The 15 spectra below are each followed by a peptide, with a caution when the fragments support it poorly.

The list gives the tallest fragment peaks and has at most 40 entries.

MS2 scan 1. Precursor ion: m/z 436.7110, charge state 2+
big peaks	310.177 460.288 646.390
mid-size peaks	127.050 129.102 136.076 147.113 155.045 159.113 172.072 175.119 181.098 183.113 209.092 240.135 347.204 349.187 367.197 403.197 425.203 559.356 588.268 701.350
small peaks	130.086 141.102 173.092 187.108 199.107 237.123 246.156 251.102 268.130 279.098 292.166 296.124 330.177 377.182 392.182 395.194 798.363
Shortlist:
1. GNLYDYK (very likely, 90%)
Chemical formula: C40H57N9O13 | Theoretical neutral mass: 871.4076 Da | Bond coverage: 5 of 6
Peak assignments: y1-H2O+ (129.10), y1-NH3+ (130.09), imm Y (136.08), y1+ (147.11), b2-NH3+ (155.05), b2+ (172.07), b3-NH3+ (268.13), y2-H2O+ (292.17), y2+ (310.18), internal LYD (392.18), y3+ (425.20), y4+ (588.27), y5+ (701.35), y6-NH3+ (798.36)

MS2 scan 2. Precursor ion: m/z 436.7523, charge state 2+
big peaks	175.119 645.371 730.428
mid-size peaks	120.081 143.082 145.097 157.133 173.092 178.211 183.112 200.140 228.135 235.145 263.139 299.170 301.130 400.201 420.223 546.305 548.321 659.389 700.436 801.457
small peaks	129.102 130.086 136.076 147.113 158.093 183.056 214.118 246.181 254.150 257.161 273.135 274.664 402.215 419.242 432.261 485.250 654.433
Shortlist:
1. AAAINWVK (near certain, 99%)
Chemical formula: C41H65N11O10 | Theoretical neutral mass: 871.4916 Da | Bond coverage: 7 of 7
Peak assignments: y1-H2O+ (129.10), y1-NH3+ (130.09), b2+ (143.08), y1+ (147.11), b3+ (214.12), y2+ (246.18), internal AIN (299.17), internal NWV (400.20), y3+ (432.26), internal AINW (485.25), y4+ (546.31), y5+ (659.39), y6+ (730.43), y7+ (801.46)

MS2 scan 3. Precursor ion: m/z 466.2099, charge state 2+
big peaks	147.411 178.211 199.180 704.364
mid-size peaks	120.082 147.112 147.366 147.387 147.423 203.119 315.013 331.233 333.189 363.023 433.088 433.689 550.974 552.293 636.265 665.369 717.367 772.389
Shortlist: unassigned

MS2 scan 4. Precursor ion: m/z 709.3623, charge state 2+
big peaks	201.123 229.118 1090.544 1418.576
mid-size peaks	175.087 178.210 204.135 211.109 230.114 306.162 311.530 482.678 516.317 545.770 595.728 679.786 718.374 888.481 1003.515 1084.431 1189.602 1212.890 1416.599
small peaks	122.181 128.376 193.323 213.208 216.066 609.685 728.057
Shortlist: unidentified

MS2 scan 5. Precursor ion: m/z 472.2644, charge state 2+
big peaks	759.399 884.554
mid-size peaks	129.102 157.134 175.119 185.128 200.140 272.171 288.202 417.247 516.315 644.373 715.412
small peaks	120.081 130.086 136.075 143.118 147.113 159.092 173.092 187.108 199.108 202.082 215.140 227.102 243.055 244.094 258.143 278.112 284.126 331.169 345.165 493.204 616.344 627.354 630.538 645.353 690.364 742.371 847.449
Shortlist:
1. ALDQVELR (near certain, 98%)
Chemical formula: C40H70N12O14 | Theoretical neutral mass: 942.5134 Da | Bond coverage: 6 of 7
Peak assignments: a2+ (157.13), y1+ (175.12), b2+ (185.13), internal DQ (244.09), y2+ (288.20), y3+ (417.25), y4+ (516.32), y5-NH3+ (627.35), y5+ (644.37), y6-NH3+ (742.37), y6+ (759.40)

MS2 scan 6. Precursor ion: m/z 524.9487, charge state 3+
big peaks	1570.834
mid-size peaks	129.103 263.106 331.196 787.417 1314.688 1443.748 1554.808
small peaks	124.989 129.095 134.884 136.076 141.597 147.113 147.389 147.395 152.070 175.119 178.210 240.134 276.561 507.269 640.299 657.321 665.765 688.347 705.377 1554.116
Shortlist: unknown

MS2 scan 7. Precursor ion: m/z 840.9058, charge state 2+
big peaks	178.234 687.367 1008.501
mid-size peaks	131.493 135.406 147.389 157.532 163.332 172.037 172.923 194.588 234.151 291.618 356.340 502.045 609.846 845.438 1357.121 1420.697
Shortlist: not identified

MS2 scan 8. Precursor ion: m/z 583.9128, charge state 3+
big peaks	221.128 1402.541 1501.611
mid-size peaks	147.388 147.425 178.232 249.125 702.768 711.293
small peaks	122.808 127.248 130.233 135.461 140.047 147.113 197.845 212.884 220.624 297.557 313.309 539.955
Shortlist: none found

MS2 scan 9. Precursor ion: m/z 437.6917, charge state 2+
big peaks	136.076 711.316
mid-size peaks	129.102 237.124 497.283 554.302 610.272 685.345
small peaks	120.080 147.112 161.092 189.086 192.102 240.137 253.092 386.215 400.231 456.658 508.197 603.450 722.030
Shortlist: unassigned

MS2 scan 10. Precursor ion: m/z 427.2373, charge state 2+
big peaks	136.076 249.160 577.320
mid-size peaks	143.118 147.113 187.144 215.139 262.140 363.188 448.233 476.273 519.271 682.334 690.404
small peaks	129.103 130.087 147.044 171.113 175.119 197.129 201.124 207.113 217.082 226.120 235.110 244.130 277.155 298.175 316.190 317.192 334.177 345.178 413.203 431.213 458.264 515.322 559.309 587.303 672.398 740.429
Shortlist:
1. YITLTDK (very likely, 95%)
Chemical formula: C39H64N8O13 | Theoretical neutral mass: 852.4593 Da | Bond coverage: 6 of 6
Peak assignments: y1-H2O+ (129.10), y1-NH3+ (130.09), imm Y (136.08), y1+ (147.11), internal IT-CO (187.14), internal IT-H2O (197.13), internal IT (215.14), internal TD (217.08), y2-H2O+ (244.13), a2+ (249.16), y2+ (262.14), b2+ (277.16), y3-H2O+ (345.18), y3+ (363.19), internal TLTD (431.21), y4-H2O+ (458.26), y4+ (476.27), y5-H2O+ (559.31), y5+ (577.32), y6-H2O+ (672.40), y6+ (690.40)

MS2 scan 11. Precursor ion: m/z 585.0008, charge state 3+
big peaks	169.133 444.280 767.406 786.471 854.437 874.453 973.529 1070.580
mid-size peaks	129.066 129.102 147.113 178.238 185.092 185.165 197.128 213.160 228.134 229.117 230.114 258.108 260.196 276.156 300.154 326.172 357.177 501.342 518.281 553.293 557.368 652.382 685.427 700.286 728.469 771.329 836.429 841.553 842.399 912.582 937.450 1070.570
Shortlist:
1. LRGLPDDSLTQLPSIK (near certain, 99%)
Chemical formula: C77H133N21O25 | Theoretical neutral mass: 1751.9781 Da | Bond coverage: 9 of 15
Peak assignments: y1-H2O+ (129.10), y1+ (147.11), y2+ (260.20), internal LPD (326.17), y4+ (444.28), y5+ (557.37), b6+ (652.38), y6+ (685.43), b7+ (767.41), y7+ (786.47), b8-H2O+ (836.43), b8+ (854.44)

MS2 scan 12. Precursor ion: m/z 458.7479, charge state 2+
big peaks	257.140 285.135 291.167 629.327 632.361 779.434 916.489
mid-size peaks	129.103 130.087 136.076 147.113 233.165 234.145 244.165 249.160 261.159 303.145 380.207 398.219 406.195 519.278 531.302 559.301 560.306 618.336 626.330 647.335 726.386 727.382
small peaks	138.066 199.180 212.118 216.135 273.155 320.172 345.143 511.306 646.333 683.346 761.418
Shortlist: no reliable match

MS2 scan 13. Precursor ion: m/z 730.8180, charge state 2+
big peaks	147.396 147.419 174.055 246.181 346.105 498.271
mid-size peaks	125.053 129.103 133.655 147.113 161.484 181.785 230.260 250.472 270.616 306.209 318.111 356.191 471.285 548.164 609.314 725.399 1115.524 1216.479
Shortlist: no reliable match

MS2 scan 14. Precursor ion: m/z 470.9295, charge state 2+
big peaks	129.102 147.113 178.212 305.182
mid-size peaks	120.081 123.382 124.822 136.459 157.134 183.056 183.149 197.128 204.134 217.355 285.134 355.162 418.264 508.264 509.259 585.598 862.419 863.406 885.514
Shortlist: no confident match

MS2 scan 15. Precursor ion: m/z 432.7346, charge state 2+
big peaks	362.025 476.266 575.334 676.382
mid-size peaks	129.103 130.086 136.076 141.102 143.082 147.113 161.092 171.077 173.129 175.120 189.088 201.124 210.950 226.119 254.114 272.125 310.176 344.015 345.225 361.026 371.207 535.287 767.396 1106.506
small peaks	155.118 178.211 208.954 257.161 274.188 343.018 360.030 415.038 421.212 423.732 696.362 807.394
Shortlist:
1. STTVMAVR (near certain, 98%)
Chemical formula: C35H65N11O12S | Theoretical neutral mass: 863.4535 Da | Bond coverage: 6 of 7
Peak assignments: a2+ (161.09), b2-H2O+ (171.08), internal TV-CO (173.13), y1+ (175.12), b2+ (189.09), internal TV (201.12), y2-NH3+ (257.16), b3-H2O+ (272.13), y2+ (274.19), y3+ (345.23), precursor-H2O++ (423.73), y4+ (476.27), y5+ (575.33), y6+ (676.38)

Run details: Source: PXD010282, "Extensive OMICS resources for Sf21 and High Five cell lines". The study's record names Spodoptera frugiperda and Trichoplusia ni. The enzyme used for digestion was trypsin. Where isotope peaks gave a fragment's charge, it was converted to its singly charged m/z.